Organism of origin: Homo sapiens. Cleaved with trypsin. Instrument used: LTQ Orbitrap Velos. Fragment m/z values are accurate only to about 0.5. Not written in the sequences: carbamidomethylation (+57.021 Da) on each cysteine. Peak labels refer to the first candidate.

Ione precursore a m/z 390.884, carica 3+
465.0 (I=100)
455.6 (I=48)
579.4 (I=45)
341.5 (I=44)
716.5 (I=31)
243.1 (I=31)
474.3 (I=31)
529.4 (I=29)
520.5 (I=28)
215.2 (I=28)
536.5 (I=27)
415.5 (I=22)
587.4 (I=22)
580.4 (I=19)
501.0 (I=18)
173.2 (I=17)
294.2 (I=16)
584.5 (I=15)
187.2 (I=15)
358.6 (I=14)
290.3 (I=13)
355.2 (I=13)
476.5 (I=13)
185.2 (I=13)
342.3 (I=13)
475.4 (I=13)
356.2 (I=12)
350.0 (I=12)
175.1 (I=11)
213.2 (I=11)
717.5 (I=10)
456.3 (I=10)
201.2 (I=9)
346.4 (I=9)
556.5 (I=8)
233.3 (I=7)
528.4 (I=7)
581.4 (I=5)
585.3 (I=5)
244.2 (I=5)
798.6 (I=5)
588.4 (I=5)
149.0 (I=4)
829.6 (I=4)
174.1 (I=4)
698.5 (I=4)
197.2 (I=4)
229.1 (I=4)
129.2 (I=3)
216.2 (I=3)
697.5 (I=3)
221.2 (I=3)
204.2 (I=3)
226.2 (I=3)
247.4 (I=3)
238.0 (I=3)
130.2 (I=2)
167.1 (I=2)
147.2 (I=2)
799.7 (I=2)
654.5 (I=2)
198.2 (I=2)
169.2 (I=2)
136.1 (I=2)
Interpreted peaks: 147.2 y1 +K | 358.6 y6 2+ | 536.5 y10 2+ | 187.2 b2 +VS | 243.1 y2-NH3 | 226.2 b3-H2O
Top hit: VSGPDLDLNLK, probability 0.95
Formula: C51H87N13O18; Share of listed intensity explained: 11%; Protein match: Neuroblast differentiation-associated protein AHNAK (AHNAK, Q09666); Protein positions: 5297-5307; Species: Homo sapiens; Order not shown by the fragments: G3-D5, L6-L10